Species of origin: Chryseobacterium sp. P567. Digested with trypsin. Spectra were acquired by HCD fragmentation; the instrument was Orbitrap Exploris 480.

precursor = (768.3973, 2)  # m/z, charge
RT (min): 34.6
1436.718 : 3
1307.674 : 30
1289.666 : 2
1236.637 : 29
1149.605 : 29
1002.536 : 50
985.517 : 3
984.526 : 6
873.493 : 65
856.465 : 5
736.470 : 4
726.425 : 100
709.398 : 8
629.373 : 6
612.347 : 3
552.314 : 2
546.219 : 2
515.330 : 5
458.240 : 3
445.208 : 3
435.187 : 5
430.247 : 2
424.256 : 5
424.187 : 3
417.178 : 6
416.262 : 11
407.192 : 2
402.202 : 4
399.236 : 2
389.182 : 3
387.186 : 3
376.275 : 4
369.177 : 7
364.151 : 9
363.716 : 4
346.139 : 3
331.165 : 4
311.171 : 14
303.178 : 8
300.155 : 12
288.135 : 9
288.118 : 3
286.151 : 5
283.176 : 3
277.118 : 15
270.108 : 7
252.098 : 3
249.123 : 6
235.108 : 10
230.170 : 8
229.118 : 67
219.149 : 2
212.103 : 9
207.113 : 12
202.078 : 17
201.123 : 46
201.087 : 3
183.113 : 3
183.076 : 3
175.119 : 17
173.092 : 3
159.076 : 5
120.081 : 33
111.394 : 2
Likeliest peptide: VEASFEFPNVIQR (99%)
Mods: none; Elemental formula: C70H106N18O21; Calculated mass: 1534.7780 Da; Precursor mass error: +1.3 ppm; Intensity explained: 89%; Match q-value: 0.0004
Matched peaks: 120.081 is Imm-F; 159.076 is internal-AS; 173.092 is internal-EA-CO; 175.119 is y1; 183.076 is internal-EA-H2O; 201.087 is internal-EA; 201.123 is a2; 207.113 is internal-SF-CO; 212.103 is internal-PN; 229.118 is b2; 235.108 is internal-SF; 249.123 is internal-FE-CO; 270.108 is internal-EAS-H2O; 277.118 is internal-FE; 286.151 is y2-NH3; 288.118 is internal-EAS; 300.155 is b3; 303.178 is y2; 311.171 is internal-PNV; 346.139 is internal-SFE-H2O; 363.716 is y6++; 364.151 is internal-SFE; 369.177 is b4-H2O; 387.186 is b4; 399.236 is y3-NH3; 416.262 is y3; 424.187 is internal-FEF; 424.256 is internal-PNVI; 435.187 is internal-EASF; 458.240 is internal-FPNV; 515.330 is y4; 552.314 is internal-PNVIQ; 612.347 is y5-NH3; 629.373 is y5; 709.398 is y6-NH3; 726.425 is y6; 856.465 is y7-NH3; 873.493 is y7; 984.526 is y8-H2O; 985.517 is y8-NH3; 1002.536 is y8; 1149.605 is y9; 1236.637 is y10; 1289.666 is y11-H2O; 1307.674 is y11; 1436.718 is y12